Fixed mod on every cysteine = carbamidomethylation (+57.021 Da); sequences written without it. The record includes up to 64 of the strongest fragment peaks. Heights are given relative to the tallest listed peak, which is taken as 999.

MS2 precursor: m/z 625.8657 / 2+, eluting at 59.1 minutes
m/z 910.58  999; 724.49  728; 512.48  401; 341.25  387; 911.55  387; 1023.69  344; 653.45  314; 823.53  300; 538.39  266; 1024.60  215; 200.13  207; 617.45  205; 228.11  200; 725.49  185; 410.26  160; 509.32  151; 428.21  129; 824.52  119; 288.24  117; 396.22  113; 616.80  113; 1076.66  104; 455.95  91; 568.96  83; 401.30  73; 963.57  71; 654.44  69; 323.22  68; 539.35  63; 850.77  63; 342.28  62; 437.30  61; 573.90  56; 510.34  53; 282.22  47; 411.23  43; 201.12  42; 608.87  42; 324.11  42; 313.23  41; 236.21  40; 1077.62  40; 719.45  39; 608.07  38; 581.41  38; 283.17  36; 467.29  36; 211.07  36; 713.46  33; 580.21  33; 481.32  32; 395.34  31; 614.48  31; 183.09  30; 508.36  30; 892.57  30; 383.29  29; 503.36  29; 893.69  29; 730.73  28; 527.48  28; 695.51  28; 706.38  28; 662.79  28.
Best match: NLLSVADHLLR (prob. 0.99)
Modified residues: none | Molecular formula: C55H95N17O16 | Theoretical neutral mass: 1249.7143 Da | Share of listed intensity explained: 84% | Observed mass: 1249.717 Da | Residues whose order the peaks leave open: none
Assigned peaks:
- y(8)+, 910.58
- y(6)+, 724.49
- y(9)++, 512.48
- b(3)+, 341.25
- y(8)+ iso1, 911.55
- y(9)+, 1023.69
- y(5)+, 653.45
- y(7)+, 823.53
- y(4)+, 538.39
- y(9)+ iso1, 1024.60
- a(2)+, 200.13
- b(2)+, 228.11
- y(6)+ iso1, 725.49
- b(4)-H2O+, 410.26
- b(5)-H2O+, 509.32
- b(4)+, 428.21
- y(7)+ iso1, 824.52
- y(2)+, 288.24
- precursor-H2O++, 616.80
- b(10)+, 1076.66
- y(8)++, 455.95
- y(10)++, 568.96
- y(3)+, 401.30
- b(9)+, 963.57
- y(5)+ iso1, 654.44
- b(3)-H2O+, 323.22
- y(4)+ iso1, 539.35
- a(3)+, 313.23
- b(10)+ iso1, 1077.62
- b(6)-NH3+, 581.41
- b(2)-NH3+, 211.07
- b(7)+, 713.46
- y(8)-H2O+, 892.57
- y(3)-H2O+, 383.29
- b(5)+, 527.48
- b(7)-H2O+, 695.51
- y(6)-H2O+, 706.38

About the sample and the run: Source organism: Cutibacterium granulosum DSM 20700. The peptides come from proteins digested with trypsin. Fragment spectra were generated by CID and measured on Orbitrap Fusion Lumos. Fragments were measured at unit resolution, so match them within 0.5 m/z.